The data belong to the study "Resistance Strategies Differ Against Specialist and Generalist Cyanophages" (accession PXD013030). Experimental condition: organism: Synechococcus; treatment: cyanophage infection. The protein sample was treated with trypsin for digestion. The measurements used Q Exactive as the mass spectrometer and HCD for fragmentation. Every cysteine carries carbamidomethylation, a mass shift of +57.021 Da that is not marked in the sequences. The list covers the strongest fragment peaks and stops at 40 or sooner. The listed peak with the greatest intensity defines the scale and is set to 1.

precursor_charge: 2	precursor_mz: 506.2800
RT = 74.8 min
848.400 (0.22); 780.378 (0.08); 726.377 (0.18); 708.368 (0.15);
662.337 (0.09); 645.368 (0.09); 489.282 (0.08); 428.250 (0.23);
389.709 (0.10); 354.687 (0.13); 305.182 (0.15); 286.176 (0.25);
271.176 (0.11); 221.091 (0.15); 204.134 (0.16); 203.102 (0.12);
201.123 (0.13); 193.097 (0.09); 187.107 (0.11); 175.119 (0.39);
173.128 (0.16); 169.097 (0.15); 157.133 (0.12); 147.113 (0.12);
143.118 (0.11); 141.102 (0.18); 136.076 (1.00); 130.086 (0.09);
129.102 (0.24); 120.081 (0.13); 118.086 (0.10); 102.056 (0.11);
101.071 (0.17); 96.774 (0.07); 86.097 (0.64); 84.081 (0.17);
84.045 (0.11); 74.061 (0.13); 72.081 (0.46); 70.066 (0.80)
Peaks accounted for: nothing assigned
Proposed sequence: not identified
Precursor neutral mass: 1010.545 Da